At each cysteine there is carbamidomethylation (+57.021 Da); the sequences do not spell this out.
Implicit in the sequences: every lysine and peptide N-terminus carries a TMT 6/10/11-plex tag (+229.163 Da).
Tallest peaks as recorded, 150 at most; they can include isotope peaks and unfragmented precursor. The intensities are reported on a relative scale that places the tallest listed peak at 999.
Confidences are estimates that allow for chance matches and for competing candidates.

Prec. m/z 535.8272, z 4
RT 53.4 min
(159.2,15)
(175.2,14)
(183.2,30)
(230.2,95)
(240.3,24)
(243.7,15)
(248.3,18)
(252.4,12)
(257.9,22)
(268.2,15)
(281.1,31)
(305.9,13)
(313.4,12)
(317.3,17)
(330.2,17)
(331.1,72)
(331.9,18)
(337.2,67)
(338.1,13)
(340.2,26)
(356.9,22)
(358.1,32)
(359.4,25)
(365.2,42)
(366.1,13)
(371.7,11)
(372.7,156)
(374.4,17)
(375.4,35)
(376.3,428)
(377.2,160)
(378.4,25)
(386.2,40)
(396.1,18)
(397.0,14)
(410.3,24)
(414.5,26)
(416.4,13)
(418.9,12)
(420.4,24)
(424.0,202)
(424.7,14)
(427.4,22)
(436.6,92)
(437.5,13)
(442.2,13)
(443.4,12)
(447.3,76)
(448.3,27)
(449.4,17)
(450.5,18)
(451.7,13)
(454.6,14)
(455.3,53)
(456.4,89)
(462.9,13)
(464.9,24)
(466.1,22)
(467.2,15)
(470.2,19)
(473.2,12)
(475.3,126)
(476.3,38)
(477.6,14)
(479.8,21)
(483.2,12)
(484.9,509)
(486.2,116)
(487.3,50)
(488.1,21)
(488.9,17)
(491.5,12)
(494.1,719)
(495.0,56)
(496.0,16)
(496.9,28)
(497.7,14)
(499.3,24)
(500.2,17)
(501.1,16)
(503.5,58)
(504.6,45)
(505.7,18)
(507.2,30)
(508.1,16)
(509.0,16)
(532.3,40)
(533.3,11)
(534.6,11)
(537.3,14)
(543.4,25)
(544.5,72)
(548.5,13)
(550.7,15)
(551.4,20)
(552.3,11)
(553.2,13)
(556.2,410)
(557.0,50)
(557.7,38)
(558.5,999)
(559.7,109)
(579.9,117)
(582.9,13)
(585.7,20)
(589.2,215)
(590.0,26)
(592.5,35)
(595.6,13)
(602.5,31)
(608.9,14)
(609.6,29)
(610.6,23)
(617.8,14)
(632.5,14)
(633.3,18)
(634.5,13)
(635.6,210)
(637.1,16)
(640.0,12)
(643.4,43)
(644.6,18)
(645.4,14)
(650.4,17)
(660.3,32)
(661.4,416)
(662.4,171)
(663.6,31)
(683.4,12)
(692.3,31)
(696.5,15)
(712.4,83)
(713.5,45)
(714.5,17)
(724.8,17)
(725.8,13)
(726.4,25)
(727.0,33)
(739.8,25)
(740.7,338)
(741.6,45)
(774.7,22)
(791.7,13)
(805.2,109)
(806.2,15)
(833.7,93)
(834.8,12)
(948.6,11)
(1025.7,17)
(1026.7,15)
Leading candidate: FHFPKPGPIEGVK (confidence 0.99)
PTMs: only the fixed ones; Error: -0.8 ppm; Bonds covered: 6 of 12; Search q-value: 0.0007; Protein: ABC transporter domain-containing protein (PECAL_3P20680, A0A8J2SKK2); Observed mass: 2139.280 Da
Annotated peaks:
y(1): 376.3
b(7)+++: 424.0
y(6)++: 436.6
y(7)++: 464.9
y(2): 475.3
y(2) isotope: 476.3
a(2): 486.2
y(10)+++ or b(9)+++: 494.1
y(3): 532.3
y(3) isotope: 533.3
b(11)+++: 556.2
b(5)++: 558.5
b(12)+++ or y(12)+++: 589.2
b(7)++: 635.6
y(4) or b(3): 661.4
y(10)++ or b(9)++: 740.7
b(10)++ or y(11)-H2O++: 805.2
b(11)++: 833.7

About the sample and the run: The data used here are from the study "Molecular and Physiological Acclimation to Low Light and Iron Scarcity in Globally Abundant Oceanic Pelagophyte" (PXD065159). The biological material was derived from Pelagomonas calceolata. The study examines how the marine pelagophyte Pelagomonas calceolata acclimates to combined iron and light limitation. Cultures grown at high or low light and iron replete, deplete, or iron-resupplied were sampled at day and night for TMT-labelled proteomics, pooled into five TMT 10-plex sets with internal reference channels and fractionated by high-pH chromatography. Sample details: strain: CCMP1756; material: cells; medium: Aquil synthetic seawater; mixed conditions: iron replete, deplete and resupply at high and low light, day and night, plus pooled reference; fraction: 3. Proteolytic enzyme: trypsin. Peptides were fragmented with CID and the spectra were recorded on LTQ Orbitrap Velos. Fragments were measured at unit resolution, so match them within 0.5 m/z.